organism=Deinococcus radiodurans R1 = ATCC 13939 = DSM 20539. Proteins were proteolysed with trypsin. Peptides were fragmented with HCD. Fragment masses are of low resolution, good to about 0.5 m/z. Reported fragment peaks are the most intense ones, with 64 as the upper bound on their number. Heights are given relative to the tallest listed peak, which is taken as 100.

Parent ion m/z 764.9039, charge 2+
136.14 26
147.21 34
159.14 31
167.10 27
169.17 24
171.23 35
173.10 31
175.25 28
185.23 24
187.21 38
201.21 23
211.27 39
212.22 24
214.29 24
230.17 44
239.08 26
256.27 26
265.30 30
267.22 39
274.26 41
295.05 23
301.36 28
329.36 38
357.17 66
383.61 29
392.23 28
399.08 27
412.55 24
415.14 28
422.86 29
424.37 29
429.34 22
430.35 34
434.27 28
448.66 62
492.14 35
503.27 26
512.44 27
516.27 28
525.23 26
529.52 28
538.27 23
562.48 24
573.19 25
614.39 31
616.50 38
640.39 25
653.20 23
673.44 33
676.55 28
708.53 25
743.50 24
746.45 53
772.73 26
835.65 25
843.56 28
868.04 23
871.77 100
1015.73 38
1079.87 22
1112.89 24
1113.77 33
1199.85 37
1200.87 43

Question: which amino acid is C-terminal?
Lysine, K.

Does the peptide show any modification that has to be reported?
None.

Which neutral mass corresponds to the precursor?
In daltons, 1527.793, from (m/z − 1.00728) × 2.

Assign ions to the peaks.
147.21: y1; 201.21: y2-17; 230.17: b3; 301.36: a4; 329.36: b4; 430.35: b5; 616.50: b7; 673.44: b8; 743.50: y6; 1200.87: y11

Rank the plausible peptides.
1. ASAVTGEGIPELWAK, 99%

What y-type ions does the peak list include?
y1, y6 and y11.

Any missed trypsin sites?
No.

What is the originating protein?
AAA+ ATPase domain-containing protein (DR_1060, Q9RVG9), residues 245 to 259.

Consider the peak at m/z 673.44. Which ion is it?
At m/z 673.44 the ion is b8, which denotes the first 8 residues (ASAVTGEG), charge 1+.